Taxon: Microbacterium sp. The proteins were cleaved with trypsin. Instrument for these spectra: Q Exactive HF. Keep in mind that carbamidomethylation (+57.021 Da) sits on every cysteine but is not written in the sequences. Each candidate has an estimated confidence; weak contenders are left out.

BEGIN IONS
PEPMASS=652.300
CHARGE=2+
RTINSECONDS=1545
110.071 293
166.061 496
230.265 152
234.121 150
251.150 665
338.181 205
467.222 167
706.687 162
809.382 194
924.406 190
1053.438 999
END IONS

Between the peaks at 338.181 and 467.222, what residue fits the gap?
Delta = 129.041; match: glutamate (E) (residue mass 129.043).

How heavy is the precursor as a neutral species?
Using (m/z − 1.00728) × 2, the mass is 1302.585 Da.

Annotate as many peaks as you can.
  338.181 y2 +YR
  467.222 y3 +E
  809.382 y7
  924.406 y8 +D
  1053.438 y9 +E
  251.150 b2 +IH
  110.071 Imm-H

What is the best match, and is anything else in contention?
{"IHEDGAVDEYR": 0.99}

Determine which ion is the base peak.
m/z 1053.438: y9, the last 9 residues (EDGAVDEYR), charge 1+.

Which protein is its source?
Metal-dependent hydrolase (PWF71_09885, A0AAJ5SJR7, Microbacterium maritypicum), residues 174 to 184; it is shared, with other genes numbering 3.